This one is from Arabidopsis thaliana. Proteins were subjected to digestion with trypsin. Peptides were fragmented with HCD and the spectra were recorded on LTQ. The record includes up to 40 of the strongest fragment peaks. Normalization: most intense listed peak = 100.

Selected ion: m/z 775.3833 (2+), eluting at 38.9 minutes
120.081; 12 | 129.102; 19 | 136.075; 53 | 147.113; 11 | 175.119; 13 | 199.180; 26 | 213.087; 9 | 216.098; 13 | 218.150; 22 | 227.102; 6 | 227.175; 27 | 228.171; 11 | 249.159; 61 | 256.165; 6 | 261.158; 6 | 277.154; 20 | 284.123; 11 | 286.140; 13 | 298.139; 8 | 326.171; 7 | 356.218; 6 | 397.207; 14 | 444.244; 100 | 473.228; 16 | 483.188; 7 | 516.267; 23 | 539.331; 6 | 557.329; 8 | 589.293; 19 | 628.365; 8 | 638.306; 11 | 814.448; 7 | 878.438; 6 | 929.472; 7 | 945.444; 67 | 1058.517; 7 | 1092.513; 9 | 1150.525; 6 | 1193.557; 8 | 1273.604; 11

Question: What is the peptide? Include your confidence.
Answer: YLSQEDWAIPEAK
How sure: confident, 99%
Competing matches: -

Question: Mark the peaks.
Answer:
y4	444.244
a2	249.159
imm(Y)	136.075
y2	218.150
b2	277.154
y1-18	129.102
int. SQ	216.098
y11	1273.604
y1	147.113
y5	557.329
int. PEA	298.139
y6	628.365
y9	1058.517
y8	929.472
y7	814.448
int. PE	227.102
Probably mixed in: LLETFPC[Carbamidomethyl]VPSTER, charge 2, m/z 774.89; its peaks: y1 175.119, b2 227.175, b3 356.218, y5 589.293, y8 945.444, y9 1092.513, y10 1193.557